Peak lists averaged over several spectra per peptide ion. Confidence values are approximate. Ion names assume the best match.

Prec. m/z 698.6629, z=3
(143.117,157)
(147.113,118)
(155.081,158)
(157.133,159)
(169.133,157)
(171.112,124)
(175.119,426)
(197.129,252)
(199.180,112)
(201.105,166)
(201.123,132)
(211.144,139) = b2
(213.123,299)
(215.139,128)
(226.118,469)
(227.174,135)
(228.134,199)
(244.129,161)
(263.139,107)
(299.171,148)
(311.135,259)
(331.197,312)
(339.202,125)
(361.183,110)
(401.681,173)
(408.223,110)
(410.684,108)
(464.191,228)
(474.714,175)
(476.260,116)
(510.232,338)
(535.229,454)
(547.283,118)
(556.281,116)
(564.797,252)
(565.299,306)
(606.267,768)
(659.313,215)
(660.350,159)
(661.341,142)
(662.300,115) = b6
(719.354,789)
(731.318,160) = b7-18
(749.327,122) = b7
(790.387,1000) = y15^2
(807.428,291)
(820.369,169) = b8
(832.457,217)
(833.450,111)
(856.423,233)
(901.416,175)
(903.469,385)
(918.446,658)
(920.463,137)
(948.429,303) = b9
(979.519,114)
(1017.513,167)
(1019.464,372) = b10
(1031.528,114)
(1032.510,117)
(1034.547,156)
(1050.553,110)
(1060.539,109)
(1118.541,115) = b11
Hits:
1. LPSC(+57.02)GFSAQAVQALAAC(+57.02)GER(+0.98)	0.80
2. LPSC(+57.02)GFSAQAVQ(+0.98)ALAAC(+57.02)GER	0.05
Same sequence; the site is what is uncertain.
Organism: Escherichia coli

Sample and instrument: organism=Escherichia coli. Which fragmentation method? HCD.